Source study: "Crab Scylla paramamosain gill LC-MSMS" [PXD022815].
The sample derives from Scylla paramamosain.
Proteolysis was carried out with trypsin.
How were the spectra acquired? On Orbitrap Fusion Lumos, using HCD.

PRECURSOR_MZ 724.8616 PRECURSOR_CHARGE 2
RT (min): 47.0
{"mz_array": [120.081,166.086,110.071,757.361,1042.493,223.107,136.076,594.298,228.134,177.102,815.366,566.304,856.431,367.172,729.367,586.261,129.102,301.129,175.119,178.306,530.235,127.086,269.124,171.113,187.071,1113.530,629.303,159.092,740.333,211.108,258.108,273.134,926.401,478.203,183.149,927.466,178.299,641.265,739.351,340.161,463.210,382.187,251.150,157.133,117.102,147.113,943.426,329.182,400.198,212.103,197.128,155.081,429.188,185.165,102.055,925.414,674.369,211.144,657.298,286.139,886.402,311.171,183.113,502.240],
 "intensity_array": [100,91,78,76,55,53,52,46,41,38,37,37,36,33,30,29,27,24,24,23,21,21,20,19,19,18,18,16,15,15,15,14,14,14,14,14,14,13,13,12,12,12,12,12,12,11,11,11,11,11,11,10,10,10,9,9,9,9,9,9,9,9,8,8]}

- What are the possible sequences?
  VQTQHYVADALGF
Estimated confidence: very high, 99%

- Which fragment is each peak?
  [(110.07, "immonium H"), (120.08, "immonium F"), (136.08, "immonium Y"), (166.09, "y1"), (171.11, "internal VA"), (187.07, "internal AD"), (211.11, "b2-NH3"), (223.11, "y2"), (228.13, "b2"), (258.11, "internal ADA"), (273.13, "internal HY-CO"), (286.14, "internal VAD"), (301.13, "internal HY"), (311.17, "b3-H2O"), (329.18, "b3"), (367.17, "internal TQH"), (400.20, "internal HYV"), (429.19, "internal QHY"), (530.24, "internal TQHY"), (566.30, "a5"), (594.30, "b5"), (729.37, "a6"), (739.35, "b6-H2O"), (740.33, "b6-NH3"), (757.36, "b6"), (856.43, "b7"), (927.47, "b8"), (1042.49, "b9"), (1113.53, "b10")]

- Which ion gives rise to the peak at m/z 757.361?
  For m/z 757.361, the assignment is b6: the first 6 residues (VQTQHY), charge 1+.

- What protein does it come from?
  Cuticle protein 6 (O3P69_007028, A0AAW0V0Z6), residues 150 to 162; it is shared, with other genes numbering 2.

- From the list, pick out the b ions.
  b2, b3, b5, b6, b7, b8, b9 and b10.